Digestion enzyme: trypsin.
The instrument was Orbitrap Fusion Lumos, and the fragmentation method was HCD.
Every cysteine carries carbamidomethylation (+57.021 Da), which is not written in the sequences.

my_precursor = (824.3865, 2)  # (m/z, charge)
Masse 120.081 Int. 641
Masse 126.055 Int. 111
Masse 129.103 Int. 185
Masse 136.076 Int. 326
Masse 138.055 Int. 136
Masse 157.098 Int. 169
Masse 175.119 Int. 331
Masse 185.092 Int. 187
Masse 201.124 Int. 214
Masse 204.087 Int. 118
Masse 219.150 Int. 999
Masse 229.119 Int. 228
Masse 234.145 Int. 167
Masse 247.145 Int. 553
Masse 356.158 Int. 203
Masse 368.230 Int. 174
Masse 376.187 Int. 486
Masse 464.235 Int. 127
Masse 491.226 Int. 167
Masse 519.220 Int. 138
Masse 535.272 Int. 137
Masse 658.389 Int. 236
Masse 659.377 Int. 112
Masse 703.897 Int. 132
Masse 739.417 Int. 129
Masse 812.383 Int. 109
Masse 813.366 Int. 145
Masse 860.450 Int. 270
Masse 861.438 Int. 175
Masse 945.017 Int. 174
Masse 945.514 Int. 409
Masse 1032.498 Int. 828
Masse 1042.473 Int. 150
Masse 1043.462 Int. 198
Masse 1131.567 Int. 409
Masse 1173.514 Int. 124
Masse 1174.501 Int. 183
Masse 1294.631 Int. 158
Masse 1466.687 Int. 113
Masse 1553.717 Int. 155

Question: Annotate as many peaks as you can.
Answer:
234.15: y(2)
464.24: y(4)
535.27: y(5)
812.38: y(7)
1042.47: y(9)
1173.51: y(10)
247.15: b(2)
376.19: b(3)
129.10: y(1)-H2O
219.15: a(2)
120.08: imm(F)
136.08: imm(Y)

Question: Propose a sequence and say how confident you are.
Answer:
- FVEVMTEYNATQ(deam)SK (confidence 95%)